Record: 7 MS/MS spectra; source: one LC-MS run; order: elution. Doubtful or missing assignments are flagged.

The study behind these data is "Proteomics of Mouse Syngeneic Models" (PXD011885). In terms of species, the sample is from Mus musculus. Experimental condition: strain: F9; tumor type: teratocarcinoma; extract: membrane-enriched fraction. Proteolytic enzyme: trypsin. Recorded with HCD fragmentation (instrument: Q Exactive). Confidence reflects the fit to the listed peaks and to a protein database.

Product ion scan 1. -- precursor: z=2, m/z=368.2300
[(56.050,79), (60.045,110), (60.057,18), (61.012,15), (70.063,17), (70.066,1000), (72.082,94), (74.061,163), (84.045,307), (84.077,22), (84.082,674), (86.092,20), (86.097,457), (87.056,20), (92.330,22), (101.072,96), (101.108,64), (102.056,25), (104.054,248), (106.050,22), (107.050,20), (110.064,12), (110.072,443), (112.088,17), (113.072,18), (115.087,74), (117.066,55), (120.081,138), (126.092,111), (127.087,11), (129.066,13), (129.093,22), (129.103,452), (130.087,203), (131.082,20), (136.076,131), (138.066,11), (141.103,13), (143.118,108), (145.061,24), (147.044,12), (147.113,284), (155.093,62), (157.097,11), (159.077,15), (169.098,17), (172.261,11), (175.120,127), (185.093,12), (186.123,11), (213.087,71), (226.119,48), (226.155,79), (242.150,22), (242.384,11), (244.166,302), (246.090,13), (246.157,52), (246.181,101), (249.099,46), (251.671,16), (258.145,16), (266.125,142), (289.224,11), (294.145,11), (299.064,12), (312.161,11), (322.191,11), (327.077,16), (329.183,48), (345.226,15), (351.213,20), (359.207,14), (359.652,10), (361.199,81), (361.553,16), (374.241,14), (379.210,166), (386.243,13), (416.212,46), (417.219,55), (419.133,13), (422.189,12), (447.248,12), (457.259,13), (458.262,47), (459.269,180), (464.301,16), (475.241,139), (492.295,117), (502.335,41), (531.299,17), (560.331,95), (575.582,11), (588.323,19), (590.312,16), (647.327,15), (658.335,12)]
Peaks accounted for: none
Proposed sequence: unidentified

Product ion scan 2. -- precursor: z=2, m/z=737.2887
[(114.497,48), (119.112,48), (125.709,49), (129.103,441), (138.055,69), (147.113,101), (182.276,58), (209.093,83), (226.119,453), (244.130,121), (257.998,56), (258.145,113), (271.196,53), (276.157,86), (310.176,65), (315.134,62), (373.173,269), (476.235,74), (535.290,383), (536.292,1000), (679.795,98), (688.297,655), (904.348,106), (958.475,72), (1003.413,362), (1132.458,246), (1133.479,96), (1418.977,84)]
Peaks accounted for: none
Proposed sequence: unknown

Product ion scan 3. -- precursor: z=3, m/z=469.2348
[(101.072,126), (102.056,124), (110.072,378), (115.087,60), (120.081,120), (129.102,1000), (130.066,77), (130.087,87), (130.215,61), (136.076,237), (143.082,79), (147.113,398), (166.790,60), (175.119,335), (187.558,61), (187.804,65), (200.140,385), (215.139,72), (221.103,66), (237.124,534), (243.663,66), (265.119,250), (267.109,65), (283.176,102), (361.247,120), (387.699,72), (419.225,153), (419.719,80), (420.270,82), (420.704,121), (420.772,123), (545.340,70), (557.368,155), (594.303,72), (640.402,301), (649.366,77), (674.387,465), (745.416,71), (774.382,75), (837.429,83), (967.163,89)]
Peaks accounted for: none
Proposed sequence: unassigned

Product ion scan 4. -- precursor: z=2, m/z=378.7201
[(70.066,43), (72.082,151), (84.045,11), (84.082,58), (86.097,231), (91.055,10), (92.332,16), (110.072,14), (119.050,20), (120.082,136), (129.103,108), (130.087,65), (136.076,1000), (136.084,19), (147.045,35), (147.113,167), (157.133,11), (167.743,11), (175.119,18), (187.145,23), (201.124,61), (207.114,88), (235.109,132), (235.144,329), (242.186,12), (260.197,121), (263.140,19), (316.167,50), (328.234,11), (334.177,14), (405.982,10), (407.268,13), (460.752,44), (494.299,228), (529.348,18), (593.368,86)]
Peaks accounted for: none
Proposed sequence: unidentified

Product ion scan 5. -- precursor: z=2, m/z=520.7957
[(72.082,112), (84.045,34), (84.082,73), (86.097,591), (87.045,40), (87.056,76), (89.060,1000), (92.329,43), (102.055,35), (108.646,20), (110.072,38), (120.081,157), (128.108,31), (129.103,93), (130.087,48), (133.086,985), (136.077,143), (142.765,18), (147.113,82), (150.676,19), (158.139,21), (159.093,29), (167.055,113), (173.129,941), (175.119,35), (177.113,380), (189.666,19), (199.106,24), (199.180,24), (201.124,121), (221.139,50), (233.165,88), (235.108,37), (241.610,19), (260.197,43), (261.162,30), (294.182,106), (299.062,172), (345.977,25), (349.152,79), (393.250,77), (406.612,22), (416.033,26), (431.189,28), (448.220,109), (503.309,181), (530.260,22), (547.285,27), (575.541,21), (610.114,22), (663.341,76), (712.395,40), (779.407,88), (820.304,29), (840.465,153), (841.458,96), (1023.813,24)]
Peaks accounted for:
- immonium V, 72.082
- immonium K-17, 84.082
- immonium L/I, 86.097
- immonium N, 87.056
- immonium F, 120.081
- y1-18, 129.103
- y1-17, 130.087
- immonium Y, 136.077
- y1, 147.113
- a2, 173.129
- b2, 201.124
- y2, 294.182
- int(NAY), 349.152
- y3, 393.250
- int(NAYV), 448.220
- y7, 840.465
Proposed sequence: SINAYVVFK (prob. 0.45)

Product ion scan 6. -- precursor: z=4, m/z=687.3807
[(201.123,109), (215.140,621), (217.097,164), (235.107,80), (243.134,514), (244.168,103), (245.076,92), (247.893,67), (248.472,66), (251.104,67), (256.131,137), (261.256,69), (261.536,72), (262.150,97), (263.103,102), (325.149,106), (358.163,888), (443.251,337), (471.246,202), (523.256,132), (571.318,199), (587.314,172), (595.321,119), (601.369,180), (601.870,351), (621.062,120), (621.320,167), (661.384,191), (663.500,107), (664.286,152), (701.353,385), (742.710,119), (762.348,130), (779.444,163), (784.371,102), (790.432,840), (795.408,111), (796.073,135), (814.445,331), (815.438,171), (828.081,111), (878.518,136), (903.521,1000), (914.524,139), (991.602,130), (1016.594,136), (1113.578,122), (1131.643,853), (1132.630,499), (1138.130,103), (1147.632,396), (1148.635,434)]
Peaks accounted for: none
Proposed sequence: unknown

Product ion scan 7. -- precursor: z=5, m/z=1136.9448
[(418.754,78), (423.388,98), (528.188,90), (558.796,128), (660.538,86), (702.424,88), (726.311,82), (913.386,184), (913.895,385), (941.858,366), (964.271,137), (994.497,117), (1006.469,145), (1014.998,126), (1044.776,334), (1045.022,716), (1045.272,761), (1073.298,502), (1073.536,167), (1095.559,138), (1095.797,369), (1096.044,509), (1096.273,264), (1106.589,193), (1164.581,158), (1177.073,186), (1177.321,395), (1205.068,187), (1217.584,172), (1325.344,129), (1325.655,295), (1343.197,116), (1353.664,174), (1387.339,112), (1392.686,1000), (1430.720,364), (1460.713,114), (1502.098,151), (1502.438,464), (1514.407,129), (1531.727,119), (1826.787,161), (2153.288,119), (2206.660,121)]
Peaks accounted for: none
Proposed sequence: no confident match